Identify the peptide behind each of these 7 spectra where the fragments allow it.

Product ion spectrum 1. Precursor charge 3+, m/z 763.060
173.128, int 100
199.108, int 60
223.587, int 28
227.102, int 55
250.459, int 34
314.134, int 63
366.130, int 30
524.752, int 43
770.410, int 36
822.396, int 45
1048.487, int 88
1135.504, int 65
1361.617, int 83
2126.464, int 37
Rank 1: IPADTFAALKNPNAM[+15.9949]LVNLEE
ID confidence: speculative
Precursor neutral mass: 2286.158 Da
Peaks accounted for:
ion	m/z
y9	1048.487

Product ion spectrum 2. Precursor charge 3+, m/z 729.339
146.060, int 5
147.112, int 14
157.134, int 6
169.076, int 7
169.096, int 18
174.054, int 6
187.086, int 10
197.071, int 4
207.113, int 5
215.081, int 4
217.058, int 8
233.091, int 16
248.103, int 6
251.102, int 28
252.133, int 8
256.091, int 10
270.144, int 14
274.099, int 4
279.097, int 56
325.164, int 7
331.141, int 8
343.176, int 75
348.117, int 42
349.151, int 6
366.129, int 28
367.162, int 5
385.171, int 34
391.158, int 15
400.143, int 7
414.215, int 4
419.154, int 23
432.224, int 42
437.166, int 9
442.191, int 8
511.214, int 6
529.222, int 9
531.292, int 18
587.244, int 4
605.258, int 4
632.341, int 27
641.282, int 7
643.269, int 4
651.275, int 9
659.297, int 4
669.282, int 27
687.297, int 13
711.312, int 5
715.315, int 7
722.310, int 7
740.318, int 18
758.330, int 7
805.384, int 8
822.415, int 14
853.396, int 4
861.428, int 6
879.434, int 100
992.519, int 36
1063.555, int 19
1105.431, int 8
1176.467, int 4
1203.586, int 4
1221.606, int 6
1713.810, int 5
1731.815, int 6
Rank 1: YDSAPATDGSGTALGW[+31.9898]TVAWK
ID confidence: tentative
Could also be: YDSAPATDGSGTALGWTVAW[+31.9898]K, tentative
Precursor neutral mass: 2184.995 Da
Peaks accounted for for the leading candidate:
ion	m/z
y1	147.112
y6	822.415
y7	879.434
y8	992.519
y9	1063.555
b2	279.097
b3	366.129
b4	437.166
b6	605.258
y6-NH3	805.384
y7-H2O	861.428
y17-H2O	1731.815
b3-H2O	348.117
b4-H2O	419.154
b6-H2O	587.244
b12-H2O	1105.431
b13-H2O	1176.467
a2	251.102
internal AP	169.096
internal PAT-H2O	252.133
internal PAT	270.144
internal PATD	385.171
internal PATDG	442.191
internal PATDGS	529.222

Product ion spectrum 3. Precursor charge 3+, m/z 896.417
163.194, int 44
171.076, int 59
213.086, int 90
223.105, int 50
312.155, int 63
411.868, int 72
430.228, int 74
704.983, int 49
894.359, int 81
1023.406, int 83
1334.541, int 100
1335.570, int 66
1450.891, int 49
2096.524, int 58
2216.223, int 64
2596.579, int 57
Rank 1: LEGDLTGPSVGVEVPDVELEC[+119.0041]PDAK
ID confidence: tentative
Precursor neutral mass: 2686.229 Da
Peaks accounted for:
ion	m/z
y4	430.228
y7	894.359
y8	1023.406
y11	1334.541
internal VPD	312.155

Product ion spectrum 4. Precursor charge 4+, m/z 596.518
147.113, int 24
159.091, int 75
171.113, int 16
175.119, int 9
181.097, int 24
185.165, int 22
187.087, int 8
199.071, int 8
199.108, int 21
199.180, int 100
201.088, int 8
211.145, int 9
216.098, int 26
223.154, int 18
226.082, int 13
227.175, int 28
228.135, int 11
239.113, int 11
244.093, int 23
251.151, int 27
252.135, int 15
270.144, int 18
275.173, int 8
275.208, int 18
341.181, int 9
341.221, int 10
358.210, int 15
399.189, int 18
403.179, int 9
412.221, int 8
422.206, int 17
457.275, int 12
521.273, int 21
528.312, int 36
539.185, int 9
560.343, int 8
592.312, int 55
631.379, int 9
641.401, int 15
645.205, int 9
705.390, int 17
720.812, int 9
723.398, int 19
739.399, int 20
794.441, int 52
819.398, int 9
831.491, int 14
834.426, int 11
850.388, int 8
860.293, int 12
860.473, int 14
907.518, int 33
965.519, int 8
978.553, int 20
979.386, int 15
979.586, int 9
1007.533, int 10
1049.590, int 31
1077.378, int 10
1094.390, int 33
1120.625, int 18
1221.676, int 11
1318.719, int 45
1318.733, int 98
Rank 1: HLC[+119.0041]GDTNYAWPTAEIAVM[+15.9949]GAK
ID confidence: tentative
Precursor neutral mass: 2382.043 Da
Peaks accounted for:
ion	m/z
y1	147.113
y3	275.173
y4	422.206
y5	521.273
y6	592.312
y7	705.390
y8	834.426
y15²⁺	819.398
b2	251.151
b5	645.205
b7	860.293
b9	1094.390
y5-CH4SO	457.275
y6-CH4SO	528.312
b9-NH3	1077.378
b9-NH3²⁺	539.185
a2	223.154
internal PTA-H2O	252.135
internal PTA	270.144
Imm-W	159.091

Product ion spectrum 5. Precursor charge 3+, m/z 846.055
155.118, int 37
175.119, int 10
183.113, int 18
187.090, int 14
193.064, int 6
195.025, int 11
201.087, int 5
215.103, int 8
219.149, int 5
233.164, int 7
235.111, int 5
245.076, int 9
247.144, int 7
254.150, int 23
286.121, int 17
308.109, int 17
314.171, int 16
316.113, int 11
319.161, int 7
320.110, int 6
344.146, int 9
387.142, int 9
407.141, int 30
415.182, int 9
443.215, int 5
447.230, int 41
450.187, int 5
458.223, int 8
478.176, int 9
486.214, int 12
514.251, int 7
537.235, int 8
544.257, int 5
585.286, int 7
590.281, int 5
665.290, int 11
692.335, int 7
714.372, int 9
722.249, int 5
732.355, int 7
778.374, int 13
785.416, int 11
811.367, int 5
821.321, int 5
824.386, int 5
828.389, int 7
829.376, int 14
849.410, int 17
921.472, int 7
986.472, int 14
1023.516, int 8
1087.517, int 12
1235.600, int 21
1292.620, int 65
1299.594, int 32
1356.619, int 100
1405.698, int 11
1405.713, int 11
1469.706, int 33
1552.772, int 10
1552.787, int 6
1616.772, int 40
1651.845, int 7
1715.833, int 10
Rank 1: C[+119.0041]LAAEDVVFIGPDTHAIQAM[+15.9949]GDK
ID confidence: tentative
Precursor neutral mass: 2535.143 Da
Peaks accounted for:
ion	m/z
y3	319.161
y5	537.235
y6	665.290
y7	778.374
y8	849.410
y9	986.472
y10	1087.517
y10²⁺	544.257
y12	1299.594
y13	1356.619
y14	1469.706
y15	1616.772
y16	1715.833
b3	407.141
b4	478.176
b6	722.249
b7	821.321
y7-CH4SO	714.372
y8-CH4SO	785.416
y10-CH4SO	1023.516
y12-CH4SO	1235.600
y13-CH4SO	1292.620
y14-CH4SO	1405.698
y15-CH4SO	1552.772
y16-CH4SO	1651.845
a1	195.025
a2	308.109
internal AE	201.087
internal DV	215.103
internal VF-CO	219.149
internal ED	245.076
internal VF	247.144
internal DVV	314.171
internal AED	316.113
internal EDV	344.146
internal AEDV	415.182
internal EDVV	443.215

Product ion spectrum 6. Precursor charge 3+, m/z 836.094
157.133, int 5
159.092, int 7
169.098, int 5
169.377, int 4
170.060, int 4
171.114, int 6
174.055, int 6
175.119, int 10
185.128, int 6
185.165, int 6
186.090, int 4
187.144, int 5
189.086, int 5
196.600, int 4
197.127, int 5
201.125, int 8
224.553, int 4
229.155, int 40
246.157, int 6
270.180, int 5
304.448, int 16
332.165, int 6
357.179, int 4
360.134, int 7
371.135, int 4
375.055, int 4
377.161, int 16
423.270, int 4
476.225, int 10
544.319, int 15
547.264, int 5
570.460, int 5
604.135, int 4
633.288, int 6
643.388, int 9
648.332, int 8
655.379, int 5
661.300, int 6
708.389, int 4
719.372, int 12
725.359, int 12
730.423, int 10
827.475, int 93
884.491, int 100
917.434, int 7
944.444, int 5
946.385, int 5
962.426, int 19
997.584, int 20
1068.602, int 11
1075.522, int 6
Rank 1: WW[+3.9949]VADSNVFTEVAIGPSVLNAAR
ID confidence: tentative
Could also be: W[+3.9949]WVADSNVFTEVAIGPSVLNAAR, tentative
Precursor neutral mass: 2505.260 Da
Peaks accounted for for the leading candidate:
ion	m/z
y1	175.119
y2	246.157
y5	544.319
y6	643.388
y7	730.423
y8	827.475
y9	884.491
y10	997.584
y11	1068.602
b2	377.161
b3	476.225
b4	547.264
b8	962.426
internal AI-CO	157.133
internal VA	171.114
internal AI	185.128
Imm-W	159.092

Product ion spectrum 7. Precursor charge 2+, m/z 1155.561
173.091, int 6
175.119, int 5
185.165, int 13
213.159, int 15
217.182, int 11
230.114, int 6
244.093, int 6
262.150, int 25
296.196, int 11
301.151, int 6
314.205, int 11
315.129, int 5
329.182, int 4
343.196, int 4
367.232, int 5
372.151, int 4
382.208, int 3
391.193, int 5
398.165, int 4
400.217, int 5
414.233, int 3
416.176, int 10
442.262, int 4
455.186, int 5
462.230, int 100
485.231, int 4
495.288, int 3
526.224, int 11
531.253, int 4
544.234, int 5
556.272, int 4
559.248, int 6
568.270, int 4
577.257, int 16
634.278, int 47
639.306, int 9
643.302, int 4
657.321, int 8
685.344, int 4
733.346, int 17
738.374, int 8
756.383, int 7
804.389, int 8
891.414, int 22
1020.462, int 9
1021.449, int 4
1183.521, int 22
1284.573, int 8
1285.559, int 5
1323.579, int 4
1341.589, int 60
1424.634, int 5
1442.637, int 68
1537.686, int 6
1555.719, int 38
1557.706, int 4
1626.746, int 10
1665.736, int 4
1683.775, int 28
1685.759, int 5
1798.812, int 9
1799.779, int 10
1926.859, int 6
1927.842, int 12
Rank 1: AARQAFQIGSPW[+15.9949]RTM[+15.9949]DASER
ID confidence: speculative
Precursor neutral mass: 2309.107 Da
Peaks accounted for:
ion	m/z
y1	175.119
y3	391.193
y4	462.230
y5	577.257
y9	1183.521
y12	1424.634
y13	1537.686
y14	1665.736
y5-H2O	559.248
b7-NH3	756.383

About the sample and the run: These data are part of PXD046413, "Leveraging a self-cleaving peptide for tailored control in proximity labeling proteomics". Organism: Homo sapiens. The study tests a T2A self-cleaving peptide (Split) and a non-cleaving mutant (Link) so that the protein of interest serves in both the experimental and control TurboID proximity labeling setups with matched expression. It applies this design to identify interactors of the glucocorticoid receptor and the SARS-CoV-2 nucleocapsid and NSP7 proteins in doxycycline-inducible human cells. Proteolysis: trypsin. Spectra from Q Exactive HF. Fragment m/z values are singly charged equivalents where a charge could be assigned, and as recorded otherwise.